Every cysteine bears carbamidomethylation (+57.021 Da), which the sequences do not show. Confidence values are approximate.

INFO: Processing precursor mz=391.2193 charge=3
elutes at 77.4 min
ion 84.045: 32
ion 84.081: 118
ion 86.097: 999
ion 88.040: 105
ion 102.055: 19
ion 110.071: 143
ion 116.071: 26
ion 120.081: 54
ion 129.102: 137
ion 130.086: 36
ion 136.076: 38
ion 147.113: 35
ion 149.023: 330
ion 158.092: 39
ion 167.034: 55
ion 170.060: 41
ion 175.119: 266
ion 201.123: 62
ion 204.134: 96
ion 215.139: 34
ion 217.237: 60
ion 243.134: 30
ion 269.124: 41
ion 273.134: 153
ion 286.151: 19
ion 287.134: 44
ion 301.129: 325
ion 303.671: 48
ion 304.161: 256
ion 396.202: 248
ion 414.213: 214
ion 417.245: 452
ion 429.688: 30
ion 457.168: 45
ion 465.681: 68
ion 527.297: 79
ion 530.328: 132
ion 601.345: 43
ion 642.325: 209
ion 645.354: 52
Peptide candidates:
1. HYLLDILER (0.99)
Molecular formula: C54H86N14O15
Monoisotopic mass: 1170.6397 Da
Share of listed intensity explained: 75%
Bond coverage: 7 of 8
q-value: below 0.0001
From protein: Tryptophan--tRNA ligase (trpS, Q8DRR1)
Taxon: Streptococcus mutans
Precursor neutral mass: 1170.636 Da
Stretches of unproven order: H1-Y2
Peak annotations:
* 175.119 = y1
* 304.161 = y2
* 417.245 = y3
* 530.328 = y4
* 645.354 = y5
* 301.129 = b2
* 414.213 = b3
* 527.297 = b4
* 642.325 = b5
* 158.092 = y1-17
* 286.151 = y2-18
* 287.134 = y2-17
* 396.202 = b3-18
* 273.134 = a2
* 215.139 = internal-LE-28
* 243.134 = internal-LE
* 84.045 = immonium E-18
* 86.097 = immonium L/I
* 88.040 = immonium D
* 102.055 = immonium E
* 110.071 = immonium H
* 136.076 = immonium Y

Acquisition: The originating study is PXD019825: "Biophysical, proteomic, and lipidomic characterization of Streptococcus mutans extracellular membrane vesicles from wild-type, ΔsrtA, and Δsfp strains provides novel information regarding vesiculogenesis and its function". Sample species: Streptococcus mutans serotype C. Digested with trypsin. Instrument = Q Exactive HF.